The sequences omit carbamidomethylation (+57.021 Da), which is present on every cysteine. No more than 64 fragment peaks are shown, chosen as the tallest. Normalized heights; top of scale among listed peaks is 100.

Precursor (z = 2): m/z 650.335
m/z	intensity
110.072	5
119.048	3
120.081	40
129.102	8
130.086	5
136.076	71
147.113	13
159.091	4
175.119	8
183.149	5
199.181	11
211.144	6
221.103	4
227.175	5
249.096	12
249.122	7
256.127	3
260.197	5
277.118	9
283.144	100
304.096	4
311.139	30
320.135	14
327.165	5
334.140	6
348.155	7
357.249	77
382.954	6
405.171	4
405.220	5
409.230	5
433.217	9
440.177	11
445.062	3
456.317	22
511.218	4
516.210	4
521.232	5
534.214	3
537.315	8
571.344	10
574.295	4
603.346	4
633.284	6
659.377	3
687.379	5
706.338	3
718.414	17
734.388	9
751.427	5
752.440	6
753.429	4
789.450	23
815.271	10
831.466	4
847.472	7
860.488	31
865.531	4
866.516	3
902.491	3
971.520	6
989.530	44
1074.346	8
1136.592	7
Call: YFEAAFDVPLK [99%]
Chemical formula: C64H90N12O17
Monoisotopic mass: 1298.6547 Da
Matched intensity: 72%
Source protein: Biotinidase (BTD, P43251)
Observed mass: 1298.655 Da
Order not fixed by the main ion series: none
Assignments:
120.081	F immonium
129.102	y1-H2O
130.086	y1-NH3
136.076	Y immonium
147.113	y1
183.149	int(PL-CO)
211.144	int(PL)
249.122	int(FE-CO)
260.197	y2
277.118	int(FE)
283.144	a2
311.139	b2
334.140	int(AFD)
348.155	int(FEA)
357.249	y3
440.177	b3
456.317	y4
511.218	b4
571.344	y5
718.414	y6
789.450	y7
860.488	y8
971.520	y9-H2O
989.530	y9
1136.592	y10

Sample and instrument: Species sampled: Homo sapiens. Ions fragmented via HCD.